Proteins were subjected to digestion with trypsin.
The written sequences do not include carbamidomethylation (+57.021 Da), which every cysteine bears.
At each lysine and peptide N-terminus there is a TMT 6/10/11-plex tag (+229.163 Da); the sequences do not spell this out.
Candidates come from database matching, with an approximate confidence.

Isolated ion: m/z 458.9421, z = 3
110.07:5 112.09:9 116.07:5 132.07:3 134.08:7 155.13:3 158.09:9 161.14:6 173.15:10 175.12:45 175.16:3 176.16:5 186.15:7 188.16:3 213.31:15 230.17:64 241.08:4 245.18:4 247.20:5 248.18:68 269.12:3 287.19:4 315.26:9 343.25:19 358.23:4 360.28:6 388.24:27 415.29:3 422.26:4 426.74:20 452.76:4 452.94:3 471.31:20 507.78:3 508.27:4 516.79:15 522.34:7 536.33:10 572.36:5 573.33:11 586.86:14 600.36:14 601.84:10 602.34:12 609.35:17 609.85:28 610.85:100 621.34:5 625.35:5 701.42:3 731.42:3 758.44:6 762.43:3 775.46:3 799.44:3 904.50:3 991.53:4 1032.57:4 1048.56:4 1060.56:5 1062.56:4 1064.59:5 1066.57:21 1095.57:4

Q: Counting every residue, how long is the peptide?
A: Length: 8 residues.

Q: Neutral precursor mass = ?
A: The m/z less the proton mass (1.00728), all multiplied by 3, is 1373.804 Da.

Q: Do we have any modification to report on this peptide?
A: None to report.

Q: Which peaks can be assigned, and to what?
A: 175.12 (y_1 +R), 775.46 (y_5), 388.24 (y_5++), 904.50 (y_6 +E), 452.76 (y_6++), 1032.57 (y_7 +Q), 516.79 (y_7++), 343.25 (b_1 +I), 471.31 (b_2 +Q), 600.36 (b_3 +E), 536.33 (b_6++ +GGK), 158.09 (y_1-NH3), 701.42 (y_4-NH3), 758.44 (y_5-NH3), 507.78 (y_7-H2O++), 508.27 (y_7-NH3++), 315.26 (a_1), 572.36 (a_3), 452.94 (precursor-H2O+++), 112.09 (immonium R-NH3), 230.17 (whole tag)

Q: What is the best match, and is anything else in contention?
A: IQEGGKER
Chance of being right: 0.99
Also possible: none found

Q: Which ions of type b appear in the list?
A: b1, b2, b3 and b6.

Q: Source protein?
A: Large ribosomal subunit protein bL19 (rplS, Q31K48), residues 34 to 41.